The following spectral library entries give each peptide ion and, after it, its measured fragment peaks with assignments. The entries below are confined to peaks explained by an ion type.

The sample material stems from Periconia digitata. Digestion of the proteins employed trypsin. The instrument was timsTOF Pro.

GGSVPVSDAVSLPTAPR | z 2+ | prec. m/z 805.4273
1609.846,0.29 = p+
1408.788,0.05 = y14+
1309.708,1.00 = y13+
1292.682,0.02 = y13-NH3+
1212.656,0.03 = y12+
1113.584,0.08 = y11+
1069.547,0.03 = b12+
1051.540,0.05 = b12-H2O+
1026.571,0.02 = y10+
956.469,0.02 = b11+
911.528,0.07 = y9+
869.433,0.03 = b10+
840.490,0.07 = y8+
752.363,0.02 = b9-H2O+
741.419,0.15 = y7+
699.319,0.02 = b8+
654.392,0.03 = y6+
584.299,0.01 = b7+
569.289,0.04 = int. PVSDAV
541.305,0.12 = y5+
497.277,0.02 = b6+
479.256,0.02 = b6-H2O+
398.199,0.02 = b5+
283.137,0.03 = b4-H2O+
255.143,0.01 = y2-NH3+
Confidence in the match: 99%

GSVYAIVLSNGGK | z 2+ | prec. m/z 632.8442
1120.643,0.03 = y11+
1021.562,0.59 = y10+
858.500,1.00 = y9+
787.461,0.71 = y8+
770.448,0.08 = y8-NH3+
769.466,0.01 = y8-H2O+
674.377,0.77 = y7+
672.362,0.03 = b7-H2O+
575.310,0.33 = y6+
573.302,0.03 = b6-H2O+
557.297,0.01 = y6-H2O+
478.218,0.08 = b5+
462.225,0.24 = y5+
460.225,0.02 = b5-H2O+
450.228,0.03 = a5+
445.200,0.04 = y5-NH3+
375.193,0.10 = y4+
316.123,0.03 = int. SNGG
261.152,0.04 = y3+
Confidence in the match: 99%

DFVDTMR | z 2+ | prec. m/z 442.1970
621.297,1.00 = y5+
604.279,0.02 = y5-NH3+
603.281,0.01 = y5-H2O+
522.229,0.66 = y4+
504.220,0.04 = y4-H2O+
407.203,0.16 = y3+
289.130,0.02 = y2-NH3+
263.099,0.03 = b2+
245.088,0.01 = b2-H2O+
Confidence in the match: 99%